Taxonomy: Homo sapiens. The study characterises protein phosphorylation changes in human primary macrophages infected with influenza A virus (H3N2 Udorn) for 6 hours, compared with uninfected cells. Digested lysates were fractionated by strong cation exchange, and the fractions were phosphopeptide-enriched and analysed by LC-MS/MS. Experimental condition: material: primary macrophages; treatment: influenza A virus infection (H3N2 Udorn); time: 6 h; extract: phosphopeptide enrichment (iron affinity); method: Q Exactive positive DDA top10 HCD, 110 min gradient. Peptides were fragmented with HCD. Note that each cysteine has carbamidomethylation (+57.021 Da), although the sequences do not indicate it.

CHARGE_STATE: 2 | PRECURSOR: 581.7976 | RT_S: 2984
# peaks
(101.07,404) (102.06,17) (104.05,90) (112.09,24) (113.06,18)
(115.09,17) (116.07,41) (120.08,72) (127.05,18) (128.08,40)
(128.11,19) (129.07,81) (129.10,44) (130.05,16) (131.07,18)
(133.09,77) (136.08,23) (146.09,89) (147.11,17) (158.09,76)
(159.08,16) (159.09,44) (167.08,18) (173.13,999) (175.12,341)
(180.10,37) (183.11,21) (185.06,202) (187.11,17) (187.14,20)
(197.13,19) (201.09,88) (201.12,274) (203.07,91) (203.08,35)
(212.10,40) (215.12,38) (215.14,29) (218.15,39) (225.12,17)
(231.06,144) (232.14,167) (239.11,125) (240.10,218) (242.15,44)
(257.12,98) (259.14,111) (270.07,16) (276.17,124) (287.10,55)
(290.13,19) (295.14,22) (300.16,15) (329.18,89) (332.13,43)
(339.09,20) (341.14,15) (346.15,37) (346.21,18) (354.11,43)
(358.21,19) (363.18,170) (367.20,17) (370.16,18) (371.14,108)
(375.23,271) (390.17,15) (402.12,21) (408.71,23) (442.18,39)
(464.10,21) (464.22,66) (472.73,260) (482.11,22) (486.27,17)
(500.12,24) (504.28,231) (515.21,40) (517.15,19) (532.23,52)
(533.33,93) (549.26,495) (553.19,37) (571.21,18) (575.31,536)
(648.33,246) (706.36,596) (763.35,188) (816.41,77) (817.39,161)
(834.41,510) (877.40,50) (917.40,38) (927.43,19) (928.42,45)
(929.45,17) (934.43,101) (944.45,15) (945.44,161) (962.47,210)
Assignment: SLQQMAEVTR
Conf.: very high, 99%
Modified residues: none; Calculated mass: 1161.5812 Da; Share of listed intensity explained: 59%; Cleavages seen: 8 of 9; From protein: Glucosidase 2 subunit beta (PRKCSH, P14314); Protein positions: 126-135; Species: Homo sapiens; Observed mass: 1161.581 Da; Residues whose order the peaks leave open: S1-L2
What each peak is: 101.07 imm Q; 102.06 imm E; 104.05 imm M; 112.09 imm R-NH3; 158.09 y1-NH3+; 173.13 a2+; 175.12 y1+; 183.11 b2-H2O+; 201.09 internal-AE; 201.12 b2+; 203.08 internal-MA; 242.15 internal-LQ; 257.12 internal-QQ; 259.14 y2-NH3+; 276.17 y2+; 300.16 internal-AEV; 329.18 b3+; 332.13 internal-MAE; 358.21 y3-NH3+; 375.23 y3+; 408.71 y7-H2O++; 472.73 y8-H2O++; 486.27 y4-H2O+; 504.28 y4+; 575.31 y5+; 706.36 y6+; 816.41 y7-H2O+; 817.39 y7-NH3+; 834.41 y7+; 945.44 y8-NH3+; 962.47 y8+